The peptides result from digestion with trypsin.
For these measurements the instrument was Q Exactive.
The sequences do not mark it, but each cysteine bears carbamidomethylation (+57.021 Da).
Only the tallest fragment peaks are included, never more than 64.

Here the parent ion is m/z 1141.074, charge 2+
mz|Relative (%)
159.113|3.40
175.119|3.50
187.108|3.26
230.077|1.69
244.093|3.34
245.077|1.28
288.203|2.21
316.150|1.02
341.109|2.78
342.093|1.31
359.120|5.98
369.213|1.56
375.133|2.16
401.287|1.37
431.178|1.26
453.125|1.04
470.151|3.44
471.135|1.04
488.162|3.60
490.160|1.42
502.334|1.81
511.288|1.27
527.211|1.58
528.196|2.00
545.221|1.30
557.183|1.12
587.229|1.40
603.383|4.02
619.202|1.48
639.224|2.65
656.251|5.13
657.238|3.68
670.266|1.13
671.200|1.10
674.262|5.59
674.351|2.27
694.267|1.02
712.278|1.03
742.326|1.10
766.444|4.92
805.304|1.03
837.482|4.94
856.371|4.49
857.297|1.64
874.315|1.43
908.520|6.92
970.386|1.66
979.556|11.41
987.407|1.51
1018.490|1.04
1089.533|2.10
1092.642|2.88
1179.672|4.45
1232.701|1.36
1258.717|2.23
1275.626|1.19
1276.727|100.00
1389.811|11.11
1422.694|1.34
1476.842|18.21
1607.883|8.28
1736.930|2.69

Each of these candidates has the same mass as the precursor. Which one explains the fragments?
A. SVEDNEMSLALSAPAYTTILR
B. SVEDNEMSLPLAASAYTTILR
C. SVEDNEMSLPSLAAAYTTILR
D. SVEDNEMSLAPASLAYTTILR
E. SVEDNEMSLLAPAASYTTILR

The answer is SVEDNEMSLPSLAAAYTTILR, option C. Matched b and y ions: 18 for A, 19 for B, 22 for C, 18 for D and 17 for E.

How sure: confident
Marked peaks: {"a2": 159.113, "y1": 175.119, "b2": 187.108, "DN internal": 230.077, "NE internal": 244.093, "ED internal": 245.077, "y2": 288.203, "b3": 316.150, "EDN-H2O internal": 341.109, "EDN internal": 359.120, "PSLA internal": 369.213, "NEM internal": 375.133, "y3": 401.287, "b4": 431.178, "EDNE internal": 488.162, "DNEM internal": 490.160, "y4": 502.334, "PSLAAA internal": 511.288, "b5-H2O": 527.211, "b5-NH3": 528.196, "b5": 545.221, "y5": 603.383, "b6-H2O": 656.251, "b6-NH3": 657.238, "b6": 674.262, "y6": 766.444, "b7": 805.304, "y7": 837.482, "y8": 908.520, "y9": 979.556, "b9-H2O": 987.407, "y10": 1092.642, "y11": 1179.672, "y12-H2O": 1258.717, "y12": 1276.727, "y13": 1389.811, "y14": 1476.842, "y15": 1607.883, "y16": 1736.930}
Probable co-eluting peptide: SWDSLAEAFSVASAADALSNNR/2 at m/z 1141.54, with y10 1018.490, y11 1089.533, y13 1275.626, y14 1422.694